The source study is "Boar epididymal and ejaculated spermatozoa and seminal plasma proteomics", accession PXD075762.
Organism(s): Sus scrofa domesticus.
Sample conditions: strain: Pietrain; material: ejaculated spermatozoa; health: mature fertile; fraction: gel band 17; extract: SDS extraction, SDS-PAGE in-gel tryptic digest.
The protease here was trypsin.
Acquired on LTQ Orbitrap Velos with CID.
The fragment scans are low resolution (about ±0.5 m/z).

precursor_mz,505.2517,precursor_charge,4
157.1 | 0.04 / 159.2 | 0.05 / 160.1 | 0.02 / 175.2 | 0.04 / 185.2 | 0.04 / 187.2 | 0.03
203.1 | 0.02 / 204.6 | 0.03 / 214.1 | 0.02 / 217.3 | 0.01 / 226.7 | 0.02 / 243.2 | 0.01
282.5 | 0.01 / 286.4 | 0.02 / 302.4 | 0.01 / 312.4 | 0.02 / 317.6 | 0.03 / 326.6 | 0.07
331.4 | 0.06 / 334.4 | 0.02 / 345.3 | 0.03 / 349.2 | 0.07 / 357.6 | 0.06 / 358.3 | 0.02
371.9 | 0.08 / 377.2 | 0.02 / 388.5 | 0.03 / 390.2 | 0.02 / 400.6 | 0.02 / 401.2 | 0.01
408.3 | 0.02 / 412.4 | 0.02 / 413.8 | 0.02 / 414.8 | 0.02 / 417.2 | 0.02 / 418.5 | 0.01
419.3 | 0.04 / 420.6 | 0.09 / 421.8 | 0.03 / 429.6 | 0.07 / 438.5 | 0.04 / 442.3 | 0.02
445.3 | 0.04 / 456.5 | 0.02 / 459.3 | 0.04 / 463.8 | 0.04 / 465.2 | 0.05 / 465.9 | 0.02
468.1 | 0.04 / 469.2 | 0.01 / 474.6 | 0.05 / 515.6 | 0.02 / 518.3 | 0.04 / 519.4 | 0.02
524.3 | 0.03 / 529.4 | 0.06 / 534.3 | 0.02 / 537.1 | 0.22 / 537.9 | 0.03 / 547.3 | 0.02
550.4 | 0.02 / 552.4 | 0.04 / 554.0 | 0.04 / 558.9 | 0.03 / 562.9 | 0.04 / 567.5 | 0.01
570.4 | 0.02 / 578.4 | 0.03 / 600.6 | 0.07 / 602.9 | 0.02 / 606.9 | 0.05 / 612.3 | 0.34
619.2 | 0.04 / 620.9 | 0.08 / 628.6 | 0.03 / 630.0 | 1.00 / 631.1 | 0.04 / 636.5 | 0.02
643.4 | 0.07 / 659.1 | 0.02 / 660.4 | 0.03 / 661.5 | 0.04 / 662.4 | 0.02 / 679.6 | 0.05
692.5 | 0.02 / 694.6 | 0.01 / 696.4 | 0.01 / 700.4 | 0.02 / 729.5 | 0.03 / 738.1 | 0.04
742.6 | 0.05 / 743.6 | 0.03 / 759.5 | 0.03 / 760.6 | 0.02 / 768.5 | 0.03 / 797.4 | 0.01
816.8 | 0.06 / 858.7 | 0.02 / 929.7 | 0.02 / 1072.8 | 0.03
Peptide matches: {"ALTTNC(cam)VWTIEM(ox)KP(ox)GHK": "60%", "ALTTNC(cam)VWTIEM(ox)KPGH(ox)K": "5%", "ALTTNC(cam)VWTIEMKP(ox)GH(ox)K": "5%", "other": "30%"}
The site of the modification is ambiguous.
Observed mass: 2016.978 Da
Assignments, assuming the first:
  630.0 y10++
  612.3 y15+++
  537.1 y9++
  420.6 y10+++
  371.9 b7-H2O++
  620.9 y10-H2O++
  159.2 Imm-W
  185.2 b2
  157.1 a2
  759.5 y12++
  729.5 y6